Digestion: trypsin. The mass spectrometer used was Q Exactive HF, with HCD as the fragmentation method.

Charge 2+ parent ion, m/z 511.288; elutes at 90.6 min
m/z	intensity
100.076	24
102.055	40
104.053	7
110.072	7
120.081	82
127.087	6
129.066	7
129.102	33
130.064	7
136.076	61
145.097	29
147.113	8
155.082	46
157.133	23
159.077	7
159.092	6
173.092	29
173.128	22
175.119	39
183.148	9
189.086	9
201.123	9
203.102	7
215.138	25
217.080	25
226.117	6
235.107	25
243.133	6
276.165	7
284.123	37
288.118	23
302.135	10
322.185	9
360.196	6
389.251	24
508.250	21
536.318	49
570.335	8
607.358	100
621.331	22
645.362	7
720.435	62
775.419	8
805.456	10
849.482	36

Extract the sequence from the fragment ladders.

A neutral mass of 1020.561 Da follows from the precursor at m/z 511.288 with charge 2+.

Reading the y ions from the C-terminus, with water plus a proton (19.018) as the start:
y1 175.119: +156.101 = R
y2 276.165: +101.046 = T
y3 389.251: +113.086 = L/I
y4 536.318: +147.067 = F
y5 607.358: +71.040 = A
y6 720.435: +113.077 = L/I
y7 849.482: +129.047 = E
From the end of the y ladder to the whole peptide (MH+): 172.09 = a gap consistent with A + T

The b-ion series, read from the N-terminus, with a start of 1.007 (one proton):
b2 173.092: +172.085 = a gap consistent with A + T
b3 302.135: +129.043 = E

Combined: {172.085}ELAFLTR. These steps give only the mass of each gap. Mass does not tell L from I, so L stands for either.

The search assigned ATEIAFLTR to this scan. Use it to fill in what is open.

Gap 172.085 -> AT (172.085)
Total: 1020.560 Da calculated, 1020.561 Da from the precursor.

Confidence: 99%
Labelled peaks: 102.055 (imm E) | 120.081 (imm F) | 145.097 (a2) | 155.082 (b2-H2O) | 173.092 (b2) | 175.119 (y1) | 215.138 (internal LT) | 243.133 (internal EI) | 276.165 (y2) | 284.123 (b3-H2O) | 302.135 (b3) | 389.251 (y3) | 536.318 (y4) | 607.358 (y5) | 720.435 (y6) | 849.482 (y7)